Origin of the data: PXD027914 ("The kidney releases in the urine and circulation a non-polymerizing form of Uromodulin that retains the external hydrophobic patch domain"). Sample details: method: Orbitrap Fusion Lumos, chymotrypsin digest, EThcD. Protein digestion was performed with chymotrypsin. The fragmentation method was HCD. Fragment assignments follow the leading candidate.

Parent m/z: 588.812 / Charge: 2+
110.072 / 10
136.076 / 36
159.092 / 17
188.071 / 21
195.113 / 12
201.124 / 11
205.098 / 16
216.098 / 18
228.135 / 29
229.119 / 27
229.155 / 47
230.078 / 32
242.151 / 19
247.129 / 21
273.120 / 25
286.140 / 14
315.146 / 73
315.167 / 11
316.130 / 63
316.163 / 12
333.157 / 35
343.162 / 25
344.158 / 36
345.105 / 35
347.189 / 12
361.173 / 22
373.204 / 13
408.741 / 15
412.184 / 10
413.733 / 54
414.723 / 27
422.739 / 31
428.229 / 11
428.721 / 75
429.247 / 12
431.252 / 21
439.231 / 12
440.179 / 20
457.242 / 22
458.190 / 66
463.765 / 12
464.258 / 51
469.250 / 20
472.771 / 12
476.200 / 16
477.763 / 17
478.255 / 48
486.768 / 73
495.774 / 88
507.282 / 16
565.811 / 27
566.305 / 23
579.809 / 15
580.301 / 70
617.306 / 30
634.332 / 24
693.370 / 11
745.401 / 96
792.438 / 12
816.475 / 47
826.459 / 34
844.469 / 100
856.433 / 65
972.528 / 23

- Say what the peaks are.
  - 136.076: imm Y
- 159.092: imm W
- 205.098: y1
- 315.146: y2-18
- 316.130: y2-17
- 333.157: y2
- 373.204: b6^2
- 413.733: b7-18^2
- 422.739: b7^2
- 477.763: b8-18^2
- 478.255: b8-17^2
- 486.768: b8^2
- 507.282: y8^2
- 579.809: precursor-18^2
- 580.301: precursor-17^2
- 617.306: b5
- 745.401: b6
- 816.475: a7
- 826.459: b7-18
- 844.469: b7
- 972.528: b8

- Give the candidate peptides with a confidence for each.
  YPREAKVQW (secure)